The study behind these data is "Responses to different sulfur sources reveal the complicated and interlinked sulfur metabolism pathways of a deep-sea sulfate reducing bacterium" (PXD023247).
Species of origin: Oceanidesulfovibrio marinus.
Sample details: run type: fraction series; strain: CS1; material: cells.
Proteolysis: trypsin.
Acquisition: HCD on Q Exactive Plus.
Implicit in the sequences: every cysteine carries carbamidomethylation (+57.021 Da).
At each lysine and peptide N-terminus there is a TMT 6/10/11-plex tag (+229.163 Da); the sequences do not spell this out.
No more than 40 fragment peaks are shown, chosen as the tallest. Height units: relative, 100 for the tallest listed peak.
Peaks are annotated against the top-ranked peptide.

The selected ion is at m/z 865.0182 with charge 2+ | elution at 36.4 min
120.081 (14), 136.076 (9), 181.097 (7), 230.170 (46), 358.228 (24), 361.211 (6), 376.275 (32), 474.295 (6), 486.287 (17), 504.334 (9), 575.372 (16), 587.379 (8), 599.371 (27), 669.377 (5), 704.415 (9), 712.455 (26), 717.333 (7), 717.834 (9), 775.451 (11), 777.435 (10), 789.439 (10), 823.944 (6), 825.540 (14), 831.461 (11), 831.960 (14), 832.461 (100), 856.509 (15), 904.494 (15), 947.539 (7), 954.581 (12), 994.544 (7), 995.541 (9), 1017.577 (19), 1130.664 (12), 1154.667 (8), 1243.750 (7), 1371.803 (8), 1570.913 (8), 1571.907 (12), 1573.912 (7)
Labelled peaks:
* 230.170 = cleaved tag
* 358.228 = b1
* 376.275 = y1
* 486.287 = b2
* 504.334 = y2
* 575.372 = y3
* 599.371 = b3
* 704.415 = y4
* 712.455 = b4
* 775.451 = y5
* 825.540 = b5
* 856.509 = parent-NH3 2+
* 904.494 = y6
* 954.581 = b6
* 1017.577 = y7
* 1130.664 = y8
* 1154.667 = b8
* 1243.750 = y9
* 1371.803 = y10
Potential peptides:
#1 QQLIIEAEAQK [high, 99%]
Monoisotopic mass: 1728.0187 Da
Mass error: +1.8 ppm
Intensity explained: 54%
Cleavages seen: 10 of 10
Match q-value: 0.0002
Precursor neutral mass: 1728.022 Da
Order not shown by the fragments: none